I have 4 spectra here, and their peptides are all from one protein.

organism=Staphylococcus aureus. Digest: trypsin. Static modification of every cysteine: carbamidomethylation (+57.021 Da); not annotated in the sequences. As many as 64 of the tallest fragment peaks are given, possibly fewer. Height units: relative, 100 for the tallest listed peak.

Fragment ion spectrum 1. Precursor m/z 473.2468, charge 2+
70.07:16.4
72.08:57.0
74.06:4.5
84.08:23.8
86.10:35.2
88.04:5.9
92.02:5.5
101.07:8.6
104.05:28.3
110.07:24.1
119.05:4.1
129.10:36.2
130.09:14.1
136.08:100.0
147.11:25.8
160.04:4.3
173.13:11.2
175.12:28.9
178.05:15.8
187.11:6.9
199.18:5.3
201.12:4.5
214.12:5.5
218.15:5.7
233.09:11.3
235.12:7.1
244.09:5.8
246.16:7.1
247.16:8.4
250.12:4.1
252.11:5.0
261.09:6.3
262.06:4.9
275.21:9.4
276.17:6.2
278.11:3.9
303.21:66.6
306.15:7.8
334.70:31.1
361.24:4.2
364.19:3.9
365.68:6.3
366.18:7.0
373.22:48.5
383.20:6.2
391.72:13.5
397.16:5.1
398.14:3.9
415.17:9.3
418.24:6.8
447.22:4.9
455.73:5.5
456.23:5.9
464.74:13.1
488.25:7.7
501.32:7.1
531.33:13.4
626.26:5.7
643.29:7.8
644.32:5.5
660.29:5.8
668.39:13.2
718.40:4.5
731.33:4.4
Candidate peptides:
1. YNHLDKR (confidence 0.99)
Annotation:
70.07:16.4 = unknown
72.08:57.0 = unknown
74.06:4.5 = unknown
84.08:23.8 = Imm-K-NH3
86.10:35.2 = Imm-L/I
88.04:5.9 = Imm-D
92.02:5.5 = unknown
101.07:8.6 = unknown
104.05:28.3 = unknown
110.07:24.1 = Imm-H
119.05:4.1 = unknown
129.10:36.2 = unknown
130.09:14.1 = unknown
136.08:100.0 = Imm-Y
147.11:25.8 = unknown
160.04:4.3 = unknown
173.13:11.2 = unknown
175.12:28.9 = y1
178.05:15.8 = unknown
187.11:6.9 = unknown
199.18:5.3 = unknown
201.12:4.5 = unknown
214.12:5.5 = unknown
218.15:5.7 = unknown
233.09:11.3 = unknown
235.12:7.1 = unknown
244.09:5.8 = unknown
246.16:7.1 = unknown
247.16:8.4 = unknown
250.12:4.1 = a2
252.11:5.0 = int. NH
261.09:6.3 = b2-NH3
262.06:4.9 = unknown
275.21:9.4 = unknown
276.17:6.2 = unknown
278.11:3.9 = b2
303.21:66.6 = y2
306.15:7.8 = unknown
334.70:31.1 = y5^2
361.24:4.2 = unknown
364.19:3.9 = unknown
365.68:6.3 = unknown
366.18:7.0 = int. HLD
373.22:48.5 = unknown
383.20:6.2 = y6-NH3^2
391.72:13.5 = y6^2
397.16:5.1 = b3-H2O
398.14:3.9 = b3-NH3
415.17:9.3 = b3
418.24:6.8 = y3
447.22:4.9 = unknown
455.73:5.5 = unknown
456.23:5.9 = unknown
464.74:13.1 = parent-NH3^2
488.25:7.7 = unknown
501.32:7.1 = unknown
531.33:13.4 = y4
626.26:5.7 = b5-NH3
643.29:7.8 = b5
644.32:5.5 = unknown
660.29:5.8 = unknown
668.39:13.2 = y5
718.40:4.5 = unknown
731.33:4.4 = unknown
Likely co-fragmented peptide: YGPHTMAGDDPTR, charge 3, m/z 473.21; its peaks: y2 276.17, y3 373.22, y4 488.25, y6 660.29, y7 731.33

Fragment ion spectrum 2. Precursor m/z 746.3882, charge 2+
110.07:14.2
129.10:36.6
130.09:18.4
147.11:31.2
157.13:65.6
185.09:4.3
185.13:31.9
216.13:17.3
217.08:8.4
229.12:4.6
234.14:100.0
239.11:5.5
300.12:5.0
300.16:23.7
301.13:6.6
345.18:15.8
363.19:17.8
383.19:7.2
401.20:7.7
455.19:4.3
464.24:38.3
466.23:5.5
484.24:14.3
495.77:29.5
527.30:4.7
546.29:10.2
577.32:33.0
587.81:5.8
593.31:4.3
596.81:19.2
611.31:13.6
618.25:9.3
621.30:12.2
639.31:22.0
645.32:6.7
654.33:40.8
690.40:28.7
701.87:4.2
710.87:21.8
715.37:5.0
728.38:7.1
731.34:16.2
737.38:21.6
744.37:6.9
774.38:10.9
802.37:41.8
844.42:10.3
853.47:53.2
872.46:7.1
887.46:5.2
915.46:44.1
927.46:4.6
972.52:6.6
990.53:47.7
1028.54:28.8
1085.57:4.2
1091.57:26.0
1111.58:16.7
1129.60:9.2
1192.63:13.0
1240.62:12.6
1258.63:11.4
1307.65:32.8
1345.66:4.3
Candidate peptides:
1. ALDTTHYILTESK (confidence 0.99)
Annotation:
110.07:14.2 = Imm-H
129.10:36.6 = y1-H2O
130.09:18.4 = y1-NH3
147.11:31.2 = y1
157.13:65.6 = a2
185.09:4.3 = unknown
185.13:31.9 = b2
216.13:17.3 = y2-H2O
217.08:8.4 = int. DT
229.12:4.6 = int. LD
234.14:100.0 = y2
239.11:5.5 = int. TH
300.12:5.0 = unknown
300.16:23.7 = b3
301.13:6.6 = int. HY
345.18:15.8 = y3-H2O
363.19:17.8 = y3
383.19:7.2 = b4-H2O
401.20:7.7 = b4
455.19:4.3 = int. DTTH
464.24:38.3 = y4
466.23:5.5 = unknown
484.24:14.3 = b5-H2O
495.77:29.5 = y8^2
527.30:4.7 = int. HYIL
546.29:10.2 = y9^2
577.32:33.0 = y5
587.81:5.8 = y10-H2O^2
593.31:4.3 = unknown
596.81:19.2 = y10^2
611.31:13.6 = a6
618.25:9.3 = unknown
621.30:12.2 = b6-H2O
639.31:22.0 = b6
645.32:6.7 = y11-H2O^2
654.33:40.8 = y11^2
690.40:28.7 = y6
701.87:4.2 = y12-H2O^2
710.87:21.8 = y12^2
715.37:5.0 = unknown
728.38:7.1 = unknown
731.34:16.2 = unknown
737.38:21.6 = parent-H2O^2
744.37:6.9 = unknown
774.38:10.9 = a7
802.37:41.8 = b7
844.42:10.3 = unknown
853.47:53.2 = y7
872.46:7.1 = unknown
887.46:5.2 = a8
915.46:44.1 = b8
927.46:4.6 = unknown
972.52:6.6 = y8-H2O
990.53:47.7 = y8
1028.54:28.8 = b9
1085.57:4.2 = unknown
1091.57:26.0 = y9
1111.58:16.7 = b10-H2O
1129.60:9.2 = unknown
1192.63:13.0 = y10
1240.62:12.6 = b11-H2O
1258.63:11.4 = b11
1307.65:32.8 = y11
1345.66:4.3 = b12

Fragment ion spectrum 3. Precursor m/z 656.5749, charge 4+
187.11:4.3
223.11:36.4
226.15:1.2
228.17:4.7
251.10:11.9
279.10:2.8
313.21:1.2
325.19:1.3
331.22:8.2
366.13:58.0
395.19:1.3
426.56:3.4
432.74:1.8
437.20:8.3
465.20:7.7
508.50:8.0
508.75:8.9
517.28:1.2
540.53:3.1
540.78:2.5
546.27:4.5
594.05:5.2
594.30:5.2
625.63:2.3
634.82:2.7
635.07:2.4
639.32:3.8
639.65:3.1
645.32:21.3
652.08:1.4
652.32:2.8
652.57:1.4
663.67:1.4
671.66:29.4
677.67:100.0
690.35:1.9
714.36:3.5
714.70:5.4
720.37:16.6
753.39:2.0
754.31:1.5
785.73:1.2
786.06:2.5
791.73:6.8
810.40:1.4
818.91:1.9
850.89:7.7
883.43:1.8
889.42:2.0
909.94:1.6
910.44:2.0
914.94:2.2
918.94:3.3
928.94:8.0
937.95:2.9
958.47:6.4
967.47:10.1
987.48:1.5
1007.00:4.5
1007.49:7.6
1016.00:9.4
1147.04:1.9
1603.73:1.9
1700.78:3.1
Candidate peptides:
1. SYDVKPPAETEEQREAYLADRR (confidence 0.99)
Annotation:
187.11:4.3 = unknown
223.11:36.4 = a2
226.15:1.2 = int. KP
228.17:4.7 = int. VK
251.10:11.9 = b2
279.10:2.8 = int. YD
313.21:1.2 = y2-H2O
325.19:1.3 = unknown
331.22:8.2 = y2
366.13:58.0 = b3
395.19:1.3 = int. PPAE
426.56:3.4 = y10^3
432.74:1.8 = y7^2
437.20:8.3 = a4
465.20:7.7 = b4
508.50:8.0 = unknown
508.75:8.9 = unknown
517.28:1.2 = y4
540.53:3.1 = unknown
540.78:2.5 = unknown
546.27:4.5 = y13^3
594.05:5.2 = y20^4
594.30:5.2 = y20^4 M+1
625.63:2.3 = unknown
634.82:2.7 = y21^4
635.07:2.4 = y21^4 M+1
639.32:3.8 = unknown
639.65:3.1 = unknown
645.32:21.3 = y16^3
652.08:1.4 = parent-H2O^4
652.32:2.8 = parent-NH3^4
652.57:1.4 = parent-NH3^4 M+1
663.67:1.4 = unknown
671.66:29.4 = unknown
677.67:100.0 = y17^3
690.35:1.9 = b6
714.36:3.5 = unknown
714.70:5.4 = unknown
720.37:16.6 = y18^3
753.39:2.0 = y19^3
754.31:1.5 = unknown
785.73:1.2 = unknown
786.06:2.5 = unknown
791.73:6.8 = y20^3
810.40:1.4 = y13-NH3^2
818.91:1.9 = y13^2
850.89:7.7 = unknown
883.43:1.8 = y14^2
889.42:2.0 = unknown
909.94:1.6 = y15-H2O^2
910.44:2.0 = y15-NH3^2
914.94:2.2 = unknown
918.94:3.3 = y15^2
928.94:8.0 = unknown
937.95:2.9 = unknown
958.47:6.4 = y16-H2O^2
967.47:10.1 = y16^2
987.48:1.5 = b9
1007.00:4.5 = y17-H2O^2
1007.49:7.6 = y17-NH3^2
1016.00:9.4 = y17^2
1147.04:1.9 = b20^2
1603.73:1.9 = unknown
1700.78:3.1 = unknown

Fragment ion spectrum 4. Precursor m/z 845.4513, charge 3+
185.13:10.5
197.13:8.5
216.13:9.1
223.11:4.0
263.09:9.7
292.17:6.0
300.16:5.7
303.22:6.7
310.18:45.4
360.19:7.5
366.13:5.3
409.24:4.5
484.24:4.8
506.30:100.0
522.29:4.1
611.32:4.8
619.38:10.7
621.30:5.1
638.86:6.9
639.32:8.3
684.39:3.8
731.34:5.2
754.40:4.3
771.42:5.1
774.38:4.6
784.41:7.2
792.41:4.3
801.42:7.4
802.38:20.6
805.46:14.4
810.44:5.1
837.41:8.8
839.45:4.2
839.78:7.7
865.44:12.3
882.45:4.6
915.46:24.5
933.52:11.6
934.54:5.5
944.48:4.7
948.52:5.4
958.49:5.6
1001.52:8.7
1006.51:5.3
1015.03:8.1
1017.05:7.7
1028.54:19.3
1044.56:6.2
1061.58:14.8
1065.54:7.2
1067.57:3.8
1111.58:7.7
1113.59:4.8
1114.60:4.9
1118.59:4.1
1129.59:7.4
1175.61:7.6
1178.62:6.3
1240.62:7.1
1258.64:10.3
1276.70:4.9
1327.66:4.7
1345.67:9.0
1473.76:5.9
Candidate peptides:
1. ALDTTHYILTESKQQWIPVYK (confidence 0.99)
Annotation:
185.13:10.5 = b2
197.13:8.5 = int. PV
216.13:9.1 = int. SK
223.11:4.0 = unknown
263.09:9.7 = unknown
292.17:6.0 = y2-H2O
300.16:5.7 = b3
303.22:6.7 = unknown
310.18:45.4 = y2
360.19:7.5 = int. PVY
366.13:5.3 = unknown
409.24:4.5 = y3
484.24:4.8 = b5-H2O
506.30:100.0 = y4
522.29:4.1 = unknown
611.32:4.8 = a6
619.38:10.7 = y5
621.30:5.1 = b6-H2O
638.86:6.9 = y10^2
639.32:8.3 = b6
684.39:3.8 = unknown
731.34:5.2 = unknown
754.40:4.3 = unknown
771.42:5.1 = unknown
774.38:4.6 = a7
784.41:7.2 = unknown
792.41:4.3 = b14-H2O^2
801.42:7.4 = b14^2
802.38:20.6 = b7
805.46:14.4 = y6
810.44:5.1 = y13^2
837.41:8.8 = unknown
839.45:4.2 = parent-H2O^3
839.78:7.7 = parent-NH3^3
865.44:12.3 = b15^2
882.45:4.6 = unknown
915.46:24.5 = b8
933.52:11.6 = y7
934.54:5.5 = unknown
944.48:4.7 = unknown
948.52:5.4 = y15^2
958.49:5.6 = b16^2
1001.52:8.7 = unknown
1006.51:5.3 = b17-NH3^2
1015.03:8.1 = b17^2
1017.05:7.7 = y16^2
1028.54:19.3 = b9
1044.56:6.2 = y8-NH3
1061.58:14.8 = y8
1065.54:7.2 = unknown
1067.57:3.8 = y17^2
1111.58:7.7 = b10-H2O
1113.59:4.8 = unknown
1114.60:4.9 = unknown
1118.59:4.1 = unknown
1129.59:7.4 = b10
1175.61:7.6 = y19^2
1178.62:6.3 = unknown
1240.62:7.1 = b11-H2O
1258.64:10.3 = b11
1276.70:4.9 = y10
1327.66:4.7 = b12-H2O
1345.67:9.0 = b12
1473.76:5.9 = b13

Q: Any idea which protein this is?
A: 2,3-bisphosphoglycerate-dependent phosphoglycerate mutase (gpmA, P65708).

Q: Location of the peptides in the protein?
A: ALDTTHYILTESK (61-73), ALDTTHYILTESKQQWIPVYK (61-81), SYDVKPPAETEEQREAYLADRR (116-137), YNHLDKR (138-144).

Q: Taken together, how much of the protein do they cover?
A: Together they cover 50 out of 228 residues (22%).